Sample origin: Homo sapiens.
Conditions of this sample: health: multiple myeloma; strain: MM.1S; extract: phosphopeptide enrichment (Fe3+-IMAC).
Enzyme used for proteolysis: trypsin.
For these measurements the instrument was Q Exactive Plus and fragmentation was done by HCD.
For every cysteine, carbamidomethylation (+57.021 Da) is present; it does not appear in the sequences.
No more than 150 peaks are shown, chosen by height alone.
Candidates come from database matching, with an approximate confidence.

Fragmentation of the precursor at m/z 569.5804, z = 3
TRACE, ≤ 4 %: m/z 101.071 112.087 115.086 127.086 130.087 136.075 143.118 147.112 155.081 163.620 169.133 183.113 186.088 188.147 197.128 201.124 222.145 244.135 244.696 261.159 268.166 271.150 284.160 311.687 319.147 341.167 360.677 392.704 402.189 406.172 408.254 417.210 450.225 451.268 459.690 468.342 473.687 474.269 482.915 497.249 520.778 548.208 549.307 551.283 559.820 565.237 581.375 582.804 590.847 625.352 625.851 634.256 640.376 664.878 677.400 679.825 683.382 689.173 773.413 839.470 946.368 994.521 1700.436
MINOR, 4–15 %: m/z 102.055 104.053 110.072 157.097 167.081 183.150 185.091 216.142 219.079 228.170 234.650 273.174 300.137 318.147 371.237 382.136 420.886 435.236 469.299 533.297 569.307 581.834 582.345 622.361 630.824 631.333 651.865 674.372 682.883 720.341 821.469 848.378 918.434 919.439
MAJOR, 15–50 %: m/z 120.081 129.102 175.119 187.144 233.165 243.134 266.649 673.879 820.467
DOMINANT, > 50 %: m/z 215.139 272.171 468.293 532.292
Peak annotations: 175.12: y1 +R, 435.24: y3 +LM(+15.99), 532.29: y4 +P, 266.65: y4(2+), 215.14: b2 +TI, 382.14: b3 +S(+79.97), 371.24: y3-CH4SO, 468.29: y4-CH4SO, 234.65: y4-CH4SO(2+), 581.38: y5-CH4SO, 197.13: b2-H2O, 284.16: b3-H3PO4, 548.21: b5-H2O, 187.14: a2, 104.05: imm M, 112.09: imm R-NH3, 188.15: a2 isotope, 216.14: b2 isotope, 469.30: y4-CH4SO isotope, 533.30: y4 isotope
Plausible peptides:
- TIS(+79.97)PSTS(+79.97)NNIPLM(+15.99)R | 0.40
- TIS(+79.97)PS(+79.97)TSNNIPLM(+15.99)R | 0.35
- TIS(+79.97)PST(+79.97)SNNIPLM(+15.99)R | 0.15
The site of the modification is ambiguous.